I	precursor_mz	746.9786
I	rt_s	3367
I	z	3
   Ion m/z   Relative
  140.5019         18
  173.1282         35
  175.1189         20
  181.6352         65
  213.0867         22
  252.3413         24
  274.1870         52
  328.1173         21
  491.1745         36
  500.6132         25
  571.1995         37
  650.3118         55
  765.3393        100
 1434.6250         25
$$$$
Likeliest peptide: SLNPDYDPDDQDVDSSSDVR
How sure: probable, 90%
Next best: n/a
Modified residues: none
Elemental formula: C90H135N25O42
Monoisotopic mass: 2237.9196 Da
Precursor error: -2.5 ppm
Share of listed intensity explained: 75%
Cleavages seen: 5 of 19
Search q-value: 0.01
Observed mass: 2237.914 Da
Order not fixed by the main ion series: S1-D7, P8-V13, S15-D18
Peak assignments: a2 173.1282, y1 175.1189, internal PD 213.0867, y2 274.1870, internal DPD 328.1173, internal PDYD 491.1745, internal PDDQD 571.1995, y6 650.3118, y7 765.3393, y13 1434.6250

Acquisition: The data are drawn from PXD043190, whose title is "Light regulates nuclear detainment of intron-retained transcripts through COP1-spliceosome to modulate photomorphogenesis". This sample is of Arabidopsis thaliana origin. Experimental condition: genotype: DCS2 overexpression (YFP tag); treatment: immunoprecipitation bait DCS2 (YFP tag). The digestion used trypsin. Which instrument and fragmentation? Orbitrap Fusion and HCD.